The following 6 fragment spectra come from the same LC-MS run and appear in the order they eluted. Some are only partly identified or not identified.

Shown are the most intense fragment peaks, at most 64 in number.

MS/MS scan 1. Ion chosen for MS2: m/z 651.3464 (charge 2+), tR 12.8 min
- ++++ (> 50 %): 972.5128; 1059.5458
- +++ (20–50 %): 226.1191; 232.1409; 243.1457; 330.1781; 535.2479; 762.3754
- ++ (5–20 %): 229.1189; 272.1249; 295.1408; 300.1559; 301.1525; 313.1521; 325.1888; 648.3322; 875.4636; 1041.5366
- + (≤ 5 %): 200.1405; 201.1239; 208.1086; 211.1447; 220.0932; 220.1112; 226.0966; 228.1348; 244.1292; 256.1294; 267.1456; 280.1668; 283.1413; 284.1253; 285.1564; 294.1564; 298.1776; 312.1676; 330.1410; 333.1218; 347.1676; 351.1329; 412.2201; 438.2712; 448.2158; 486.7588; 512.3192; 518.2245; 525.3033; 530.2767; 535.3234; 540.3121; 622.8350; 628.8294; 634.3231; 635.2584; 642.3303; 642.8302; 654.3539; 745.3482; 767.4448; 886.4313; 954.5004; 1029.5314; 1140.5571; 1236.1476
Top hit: GK[Carbamidomethyl]SPINISTDGR
Assignment confidence: 0.60
Also possible: [Carbamidomethyl]-GKSPINISTDGR [0.15]
The site of the modification is ambiguous.
Peak labels (first sequence):
mz,ion
200.1405,int(IN-CO)
201.1239,int(IS)
211.1447,int(PI)
226.1191,b2-NH3
228.1348,int(IN)
232.1409,y2
243.1457,b2
280.1668,int(SPI-H2O)
298.1776,int(SPI)
312.1676,b3-H2O
313.1521,b3-NH3
325.1888,int(PIN)
330.1410,y3-NH3
330.1781,b3
347.1676,y3
412.2201,int(SPIN)
438.2712,int(PINI)
448.2158,y4
486.7588,y9++
512.3192,a5
518.2245,y5-NH3
525.3033,int(PINIS)
530.2767,y10++
535.2479,y5
540.3121,b5
622.8350,y11++
642.8302,precursor-NH3++
648.3322,y6
654.3539,b6
745.3482,y7-NH3
762.3754,y7
767.4448,b7
875.4636,y8
954.5004,y9-H2O
972.5128,y9
1041.5366,y10-H2O
1059.5458,y10

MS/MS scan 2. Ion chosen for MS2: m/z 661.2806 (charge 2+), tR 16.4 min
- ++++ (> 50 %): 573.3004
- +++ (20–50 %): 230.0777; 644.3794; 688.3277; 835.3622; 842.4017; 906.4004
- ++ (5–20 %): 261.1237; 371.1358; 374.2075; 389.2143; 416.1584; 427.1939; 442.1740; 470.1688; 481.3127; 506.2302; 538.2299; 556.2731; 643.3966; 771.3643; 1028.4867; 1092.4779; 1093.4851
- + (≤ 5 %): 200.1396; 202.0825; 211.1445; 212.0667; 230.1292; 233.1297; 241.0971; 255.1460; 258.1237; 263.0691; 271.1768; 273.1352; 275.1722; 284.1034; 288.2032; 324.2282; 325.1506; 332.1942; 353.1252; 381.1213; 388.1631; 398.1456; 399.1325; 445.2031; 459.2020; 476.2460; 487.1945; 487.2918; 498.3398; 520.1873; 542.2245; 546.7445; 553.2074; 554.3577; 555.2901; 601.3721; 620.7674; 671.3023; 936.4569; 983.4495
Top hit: NN[Deamidated]WAM[Oxidation]DPSGGQK
Assignment confidence: 0.70
Also possible: N[Deamidated]NWAM[Oxidation]DPSGGQK [0.30]
The site of the modification is ambiguous.
Peak labels (first sequence):
mz,ion
202.0825,a2
212.0667,b2-H2O
230.0777,b2
230.1292,int(WA-CO)
258.1237,int(WA)
263.0691,int(M[Oxidation]D)
275.1722,y2
332.1942,y3
388.1631,a3
389.2143,y4
398.1456,b3-H2O
399.1325,b3-NH3
416.1584,b3
427.1939,int(PSGGQ)
459.2020,a4
470.1688,b4-NH3
476.2460,y5
487.1945,b4
520.1873,int(N[Deamidated]WAM[Oxidation])
538.2299,y10-NH3++
546.7445,y10++
555.2901,y6-H2O
556.2731,y6-NH3
573.3004,y6
671.3023,y7-NH3
688.3277,y7
771.3643,y8-CH4SO
835.3622,y8
842.4017,y9-CH4SO
906.4004,y9
1028.4867,y10-CH4SO
1092.4779,y10
1093.4851,y10 isotope

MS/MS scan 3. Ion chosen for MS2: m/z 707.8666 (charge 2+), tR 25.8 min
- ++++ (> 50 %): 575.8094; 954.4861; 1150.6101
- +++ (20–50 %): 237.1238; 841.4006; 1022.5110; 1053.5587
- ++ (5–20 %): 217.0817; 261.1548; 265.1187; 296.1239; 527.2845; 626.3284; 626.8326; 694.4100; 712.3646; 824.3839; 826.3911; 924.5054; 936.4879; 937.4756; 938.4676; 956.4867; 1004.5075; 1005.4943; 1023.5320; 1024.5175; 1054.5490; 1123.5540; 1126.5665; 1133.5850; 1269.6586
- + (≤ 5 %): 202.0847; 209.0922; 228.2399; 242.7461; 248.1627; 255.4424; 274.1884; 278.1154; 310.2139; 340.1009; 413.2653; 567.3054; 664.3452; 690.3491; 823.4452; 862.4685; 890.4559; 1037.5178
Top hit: YTPVIEQTSLNK and a sodium ion in place of a proton (+21.982 Da), position not fixed by the fragments
Assignment confidence: 0.90
Peak labels:
mz,ion
237.1238,a2
261.1548,y2
265.1187,b2
310.2139,int(PVI)
527.2845,y9++
575.8094,y10++
626.3284,y11++
690.3491,int(PVIE[Cation:Na]QT)
824.3839,y7-NH3
841.4006,y7
936.4879,y8-H2O
937.4756,y8-NH3
954.4861,y8
1053.5587,y9
1133.5850,y10-NH3
1150.6101,y10

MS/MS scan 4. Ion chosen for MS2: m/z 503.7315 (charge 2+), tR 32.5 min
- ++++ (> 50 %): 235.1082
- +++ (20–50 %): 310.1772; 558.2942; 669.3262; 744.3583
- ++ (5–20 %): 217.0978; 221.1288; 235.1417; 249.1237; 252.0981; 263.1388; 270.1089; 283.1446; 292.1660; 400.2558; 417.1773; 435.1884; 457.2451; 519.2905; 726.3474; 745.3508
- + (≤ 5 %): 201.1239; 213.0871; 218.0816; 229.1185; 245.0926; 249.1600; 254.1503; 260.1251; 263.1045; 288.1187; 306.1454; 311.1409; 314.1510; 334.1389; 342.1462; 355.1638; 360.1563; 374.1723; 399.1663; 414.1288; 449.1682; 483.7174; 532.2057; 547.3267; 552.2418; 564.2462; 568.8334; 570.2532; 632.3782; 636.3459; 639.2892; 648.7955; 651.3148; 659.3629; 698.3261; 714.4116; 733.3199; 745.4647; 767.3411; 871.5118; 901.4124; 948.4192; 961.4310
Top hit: DFE[Carbamidomethyl]TFYK
Assignment confidence: 0.90
Peak labels:
mz,ion
221.1288,int(TF-CO)
235.1082,a2
245.0926,b2-H2O
249.1237,int(TF)
260.1251,int(E[Carbamidomethyl]T-CO)
263.1045,b2
270.1089,int(E[Carbamidomethyl]T-H2O)
283.1446,int(FY-CO)
288.1187,int(E[Carbamidomethyl]T)
292.1660,y2-H2O
306.1454,int(FE[Carbamidomethyl]-CO)
310.1772,y2
311.1409,int(FY)
334.1389,int(FE[Carbamidomethyl])
417.1773,int(FE[Carbamidomethyl]T-H2O)
435.1884,int(FE[Carbamidomethyl]T)
449.1682,b3
457.2451,y3
532.2057,b4-H2O
558.2942,y4
726.3474,y5-H2O
744.3583,y5

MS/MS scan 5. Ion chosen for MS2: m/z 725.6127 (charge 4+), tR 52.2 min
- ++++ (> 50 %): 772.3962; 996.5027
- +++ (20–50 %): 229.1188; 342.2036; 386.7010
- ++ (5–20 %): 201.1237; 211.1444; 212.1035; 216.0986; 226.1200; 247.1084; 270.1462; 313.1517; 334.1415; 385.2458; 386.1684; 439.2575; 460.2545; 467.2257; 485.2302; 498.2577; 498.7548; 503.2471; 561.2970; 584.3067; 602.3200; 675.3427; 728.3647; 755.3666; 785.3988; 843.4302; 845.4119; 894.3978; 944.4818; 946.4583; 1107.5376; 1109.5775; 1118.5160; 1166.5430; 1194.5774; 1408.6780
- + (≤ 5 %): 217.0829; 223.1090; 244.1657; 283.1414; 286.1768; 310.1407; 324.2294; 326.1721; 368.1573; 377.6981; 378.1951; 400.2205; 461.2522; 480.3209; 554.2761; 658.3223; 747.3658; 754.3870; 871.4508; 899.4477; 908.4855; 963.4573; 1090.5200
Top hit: SQSTVVYSEANPLIDVSYTAPNTPTSR at M+2
Assignment confidence: 0.98
Peak labels:
mz,ion
201.1237,int(TV)
211.1444,int(PL)
212.1035,int(NP)
216.0986,b2
217.0829,int(SE)
229.1188,int(ID)
270.1462,int(TAP)
283.1414,int(ANP)
313.1517,int(PNT)
324.2294,int(PLI)
342.2036,int(LID)
377.6981,y7-H2O++
386.1684,b4-H2O
386.7010,y7++
439.2575,int(PLID)
460.2545,y4
485.2302,b5-H2O
503.2471,b5
554.2761,y10++
561.2970,y5
584.3067,b6-H2O
602.3200,b6
658.3223,y6-NH3
675.3427,y6
747.3658,b7-H2O
754.3870,y7-H2O
755.3666,y7-NH3
772.3962,y7
843.4302,y8
944.4818,y9
1090.5200,y10-NH3
1107.5376,y10
1166.5430,b11
1194.5774,y11
1408.6780,y13

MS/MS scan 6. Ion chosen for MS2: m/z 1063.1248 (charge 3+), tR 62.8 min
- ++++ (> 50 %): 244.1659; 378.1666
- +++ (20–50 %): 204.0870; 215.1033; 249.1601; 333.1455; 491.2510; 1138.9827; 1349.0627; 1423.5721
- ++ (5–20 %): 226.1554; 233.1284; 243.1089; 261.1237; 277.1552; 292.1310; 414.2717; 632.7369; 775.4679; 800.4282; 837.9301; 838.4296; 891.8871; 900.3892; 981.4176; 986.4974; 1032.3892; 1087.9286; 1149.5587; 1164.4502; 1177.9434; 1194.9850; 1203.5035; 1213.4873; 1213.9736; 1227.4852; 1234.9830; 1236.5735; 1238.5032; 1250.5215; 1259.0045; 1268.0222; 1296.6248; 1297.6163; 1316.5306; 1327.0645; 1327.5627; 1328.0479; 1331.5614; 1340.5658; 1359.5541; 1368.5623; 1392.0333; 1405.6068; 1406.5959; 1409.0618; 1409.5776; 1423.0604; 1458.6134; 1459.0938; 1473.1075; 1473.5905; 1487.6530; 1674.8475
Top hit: DVYIYQEGEEYPYYTSYWSQNQVPK + a calcium ion in place of two protons (+37.947 Da) (site open)
Assignment confidence: 0.40
Peak labels:
mz,ion
215.1033,b2
226.1554,y2-H2O
233.1284,int(YP-CO)
243.1089,int(QN)
244.1659,y2
249.1601,int(YI-CO)
261.1237,int(YP)
277.1552,int(YI)
292.1310,int(YQ)
378.1666,b3
491.2510,b4
800.4282,y7
1138.9827,y18++
1194.9850,y19-NH3++
1203.5035,y19++
1349.0627,y21++
1405.6068,y22++

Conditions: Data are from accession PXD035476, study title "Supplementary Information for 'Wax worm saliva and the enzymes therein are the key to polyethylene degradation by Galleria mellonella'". Sample from Galleria mellonella. Conditions of this sample: material: saliva; time: larva; medium: beeswax. Digestion of the proteins employed trypsin. Instrument used: Q Exactive HF.